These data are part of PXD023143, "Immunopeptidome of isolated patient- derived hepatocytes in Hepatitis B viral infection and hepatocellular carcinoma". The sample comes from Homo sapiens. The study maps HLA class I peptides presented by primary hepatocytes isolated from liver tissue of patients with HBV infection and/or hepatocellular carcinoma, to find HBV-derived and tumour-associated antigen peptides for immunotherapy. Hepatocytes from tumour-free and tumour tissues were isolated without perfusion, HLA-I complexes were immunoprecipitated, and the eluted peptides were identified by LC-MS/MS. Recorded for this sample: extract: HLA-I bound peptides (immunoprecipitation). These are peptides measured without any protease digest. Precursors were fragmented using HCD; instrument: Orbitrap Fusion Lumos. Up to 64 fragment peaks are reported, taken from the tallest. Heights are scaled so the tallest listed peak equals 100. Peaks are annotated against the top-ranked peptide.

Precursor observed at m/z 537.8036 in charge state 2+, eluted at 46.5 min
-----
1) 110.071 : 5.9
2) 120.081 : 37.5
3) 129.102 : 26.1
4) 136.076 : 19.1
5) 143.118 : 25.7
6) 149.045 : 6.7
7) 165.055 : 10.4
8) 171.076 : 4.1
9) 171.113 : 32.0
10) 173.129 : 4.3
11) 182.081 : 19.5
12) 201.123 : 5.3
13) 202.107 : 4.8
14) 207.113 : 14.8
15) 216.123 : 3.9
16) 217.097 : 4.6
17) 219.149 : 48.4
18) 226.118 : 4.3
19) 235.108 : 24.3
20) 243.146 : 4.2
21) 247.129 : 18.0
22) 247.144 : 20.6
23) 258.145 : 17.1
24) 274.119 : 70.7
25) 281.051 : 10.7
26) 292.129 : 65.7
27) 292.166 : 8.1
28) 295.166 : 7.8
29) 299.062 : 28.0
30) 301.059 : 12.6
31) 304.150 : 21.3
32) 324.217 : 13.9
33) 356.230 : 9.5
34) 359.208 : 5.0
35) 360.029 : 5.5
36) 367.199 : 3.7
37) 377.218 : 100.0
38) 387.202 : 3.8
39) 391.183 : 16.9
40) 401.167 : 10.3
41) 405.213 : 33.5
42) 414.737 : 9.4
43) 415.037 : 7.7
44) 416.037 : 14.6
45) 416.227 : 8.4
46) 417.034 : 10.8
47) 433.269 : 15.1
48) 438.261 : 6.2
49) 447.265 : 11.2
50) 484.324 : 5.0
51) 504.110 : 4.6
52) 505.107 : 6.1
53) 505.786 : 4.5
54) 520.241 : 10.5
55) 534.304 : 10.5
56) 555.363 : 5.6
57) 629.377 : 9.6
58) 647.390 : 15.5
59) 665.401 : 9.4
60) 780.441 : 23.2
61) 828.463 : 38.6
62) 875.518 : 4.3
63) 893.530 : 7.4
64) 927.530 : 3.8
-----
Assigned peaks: imm(F) = 120.08, imm(Y) = 136.08, y1 = 182.08, a2 = 219.15, internal KGG = 243.15, b2 = 247.14, y2 = 295.17, internal GGKI = 356.23, y7++ = 414.74, b8-H2O++ = 438.26, b8++ = 447.27, y6 = 665.40, b7 = 780.44, y7 = 828.46, b8-H2O = 875.52, b8 = 893.53, y8 = 927.53
Candidate: FVYKGGKIY [0.99]
Modifications: none
Chemical formula: C54H79N11O12
Theoretical neutral mass: 1073.5910 Da
Mass error: +1.6 ppm
Bond coverage: 5 of 8
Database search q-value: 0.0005